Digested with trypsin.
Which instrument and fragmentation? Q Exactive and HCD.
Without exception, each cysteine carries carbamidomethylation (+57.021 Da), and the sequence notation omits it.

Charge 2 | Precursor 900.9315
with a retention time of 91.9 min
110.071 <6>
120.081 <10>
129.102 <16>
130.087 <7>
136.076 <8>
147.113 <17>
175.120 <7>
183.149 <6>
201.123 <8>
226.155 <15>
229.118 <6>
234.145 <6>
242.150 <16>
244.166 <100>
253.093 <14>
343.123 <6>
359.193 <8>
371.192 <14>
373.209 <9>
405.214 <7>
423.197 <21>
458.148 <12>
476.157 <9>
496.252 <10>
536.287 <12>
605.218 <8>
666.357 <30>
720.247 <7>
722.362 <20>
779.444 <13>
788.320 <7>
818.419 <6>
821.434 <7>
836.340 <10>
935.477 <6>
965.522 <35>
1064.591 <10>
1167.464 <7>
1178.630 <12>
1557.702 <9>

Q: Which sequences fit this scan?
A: SGTDDFNVWIGLHDPK [secure, 99%]

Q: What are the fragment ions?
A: H immonium at 110.071; F immonium at 120.081; y_1-H2O at 129.102; y_1-NH3 at 130.087; y_1 at 147.113; y_2-H2O at 226.155; y_2 at 244.166; int. HD at 253.093; b_4-H2O at 343.123; y_3 at 359.193; int. GLHD at 423.197; b_5-H2O at 458.148; y_4 at 496.252; b_6-H2O at 605.218; y_6 at 666.357; b_7-NH3 at 720.247; y_7 at 779.444; b_8 at 836.340; y_8 at 965.522; y_9 at 1064.591; y_10 at 1178.630; b_14 at 1557.702

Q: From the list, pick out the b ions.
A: b8 and b14.

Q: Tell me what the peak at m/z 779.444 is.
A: m/z 779.444 represents y_7, namely the last 7 residues (IGLHDPK), charge 1+.

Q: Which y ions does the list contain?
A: y1, y2, y3, y4, y6, y7, y8, y9 and y10.

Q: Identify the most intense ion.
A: m/z 244.166 = y_2; the last 2 residues (PK), charge 1+.